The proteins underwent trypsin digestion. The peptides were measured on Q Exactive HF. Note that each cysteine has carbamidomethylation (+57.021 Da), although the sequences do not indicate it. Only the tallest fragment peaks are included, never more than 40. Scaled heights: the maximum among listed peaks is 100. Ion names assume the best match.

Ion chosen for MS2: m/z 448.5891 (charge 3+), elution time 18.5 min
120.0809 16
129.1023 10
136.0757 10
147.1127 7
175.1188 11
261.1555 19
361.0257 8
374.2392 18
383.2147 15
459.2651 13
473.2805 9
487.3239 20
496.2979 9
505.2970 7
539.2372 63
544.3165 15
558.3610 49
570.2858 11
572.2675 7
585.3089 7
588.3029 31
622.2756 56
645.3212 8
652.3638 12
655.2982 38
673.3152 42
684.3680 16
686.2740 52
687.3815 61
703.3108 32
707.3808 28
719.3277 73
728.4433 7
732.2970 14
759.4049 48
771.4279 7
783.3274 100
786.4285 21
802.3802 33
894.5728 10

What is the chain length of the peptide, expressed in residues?
Number of residues: 13.

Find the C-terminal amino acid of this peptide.
Lysine (K).

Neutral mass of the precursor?
1342.745 Da, from (m/z − 1.00728) × 3.

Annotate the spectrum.
147.11 [y1 +K], 261.16 [y2 +N], 374.24 [y3 +I], 487.32 [y4 +L], 558.36 [y5 +A], 572.27 [b6], 673.32 [b7 +T], 129.10 [y1-H2O], 655.30 [b7-H2O], 645.32 [a7]

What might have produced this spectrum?
#1 KVDGDGTIALINK - 99%

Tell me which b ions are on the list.
b6 and b7.

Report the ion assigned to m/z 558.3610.
The ion y5 gives the peak at m/z 558.3610; it corresponds to the last 5 residues (ALINK), charge 1+.